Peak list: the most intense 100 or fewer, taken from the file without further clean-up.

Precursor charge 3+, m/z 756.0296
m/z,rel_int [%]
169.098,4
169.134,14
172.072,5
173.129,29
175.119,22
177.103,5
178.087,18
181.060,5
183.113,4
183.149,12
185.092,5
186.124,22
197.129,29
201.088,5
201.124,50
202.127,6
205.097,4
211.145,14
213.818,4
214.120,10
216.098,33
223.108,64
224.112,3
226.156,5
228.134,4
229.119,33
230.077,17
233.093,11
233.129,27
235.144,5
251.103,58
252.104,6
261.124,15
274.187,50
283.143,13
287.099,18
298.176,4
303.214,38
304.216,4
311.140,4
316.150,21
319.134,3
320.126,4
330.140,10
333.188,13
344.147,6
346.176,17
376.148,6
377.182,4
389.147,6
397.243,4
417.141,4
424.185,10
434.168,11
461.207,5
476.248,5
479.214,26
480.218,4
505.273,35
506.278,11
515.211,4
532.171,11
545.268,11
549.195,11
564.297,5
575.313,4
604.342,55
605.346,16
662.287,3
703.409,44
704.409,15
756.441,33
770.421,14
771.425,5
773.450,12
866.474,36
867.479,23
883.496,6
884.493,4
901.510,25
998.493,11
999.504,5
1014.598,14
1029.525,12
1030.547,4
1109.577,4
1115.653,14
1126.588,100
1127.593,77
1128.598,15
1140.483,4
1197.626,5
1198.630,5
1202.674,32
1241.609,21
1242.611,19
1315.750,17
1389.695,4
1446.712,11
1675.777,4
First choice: YSIDIDNGFDPYYVVSDRK
Probability correct: 99%
Modifications: none | Elemental formula: C103H148N24O34 | Monoisotopic mass: 2265.0590 Da | Precursor mass error: +3.5 ppm | Explained intensity: 49% | Bonds covered: 9 of 18 | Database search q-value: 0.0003 | Precursor neutral mass: 2265.067 Da
Labelled peaks: 1126.59 [y9+]; 1127.59 [y9+ M+1]; 223.11 [a2+]; 251.10 [b2+]; 604.34 [y5+]; 703.41 [y6+]; 303.21 [y2+]; 866.47 [y7+]; 505.27 [y4+]; 479.21 [b4+]; 867.48 [y7+ M+1]; 316.15 [internal-SID]; 1241.61 [y10+]; 1242.61 [y10+ M+1]; 287.10 [internal-DNG]; 346.18 [b3-H2O+]; 605.35 [y5+ M+1]; 1128.60 [y9+ M+2]; 704.41 [y6+ M+1]; 506.28 [y4+ M+1]; 434.17 [internal-DNGF]; 233.09 [b2-H2O+]; 424.19 [internal-PYY]; 344.15 [internal-DID]; 376.15 [internal-DPY]; 252.10 [b2+ M+1]; 461.21 [b4-H2O+]; 1140.48 [b10+]; 320.13 [internal-GFD]; 304.22 [y2+ M+1]; 480.22 [b4+ M+1]; 224.11 [a2+ M+1]

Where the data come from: The sample was sourced from Microbacterium sp. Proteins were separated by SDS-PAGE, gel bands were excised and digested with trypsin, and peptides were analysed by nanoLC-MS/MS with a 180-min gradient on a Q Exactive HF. The sample: strain: HG3. The protease here was trypsin. MS/MS acquired on Q Exactive HF.